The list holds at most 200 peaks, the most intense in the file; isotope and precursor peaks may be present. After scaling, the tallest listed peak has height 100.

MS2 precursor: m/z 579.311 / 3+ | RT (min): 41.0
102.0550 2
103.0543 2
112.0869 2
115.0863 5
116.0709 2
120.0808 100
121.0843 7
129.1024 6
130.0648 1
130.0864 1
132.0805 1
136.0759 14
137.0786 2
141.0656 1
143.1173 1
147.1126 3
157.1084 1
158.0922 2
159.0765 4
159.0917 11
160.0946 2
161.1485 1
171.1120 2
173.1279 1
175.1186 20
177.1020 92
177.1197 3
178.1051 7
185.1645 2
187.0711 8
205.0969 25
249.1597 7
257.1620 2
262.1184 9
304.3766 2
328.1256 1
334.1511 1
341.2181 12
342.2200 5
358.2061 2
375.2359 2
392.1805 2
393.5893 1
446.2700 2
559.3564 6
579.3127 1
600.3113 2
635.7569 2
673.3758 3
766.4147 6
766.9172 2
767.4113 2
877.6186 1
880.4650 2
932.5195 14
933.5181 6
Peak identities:
- immonium E, 102.0550
- immonium R-NH3, 112.0869
- immonium F, 120.0808
- immonium F isotope, 121.0843
- GL-CO internal, 143.1173
- y1-H2O, 157.1084
- y1-NH3, 158.0922
- GE-CO internal, 159.0765
- GL internal, 171.1120
- y1, 175.1186
- a2, 177.1020
- a2 isotope, 178.1051
- GE internal, 187.0711
- b2, 205.0969
- y2-NH3, 257.1620
- b3, 262.1184
- y3-NH3, 358.2061
- y3, 375.2359
- y4, 446.2700
- y5, 559.3564
- precursor^3+, 579.3127
- y12^2+, 673.3758
- y14^2+, 766.4147
- y14^2+ isotope, 766.9172
- y8, 932.5195
- y8 isotope, 933.5181
Best match: GFGESGLRPFELATVR
Assignment confidence: 0.99
Molecular formula: C78H122N22O23; Intensity explained: 76%; Bond coverage: 8 of 15; Source protein: Uncharacterized protein (PCOR1329_LOCUS59715, A0ABN9VRW7); Protein positions: 72-87; Observed mass: 1734.911 Da

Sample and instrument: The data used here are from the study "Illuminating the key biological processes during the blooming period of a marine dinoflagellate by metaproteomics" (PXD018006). Taxonomy: Prorocentrum donghaiense. Recorded for this sample: material: cells (field phytoplankton); setting: coastal sea, dinoflagellate bloom area; extract: tryptic peptides, high-pH reversed-phase fraction. Digestion: trypsin. For these measurements the instrument was Q Exactive HF and fragmentation was done by HCD.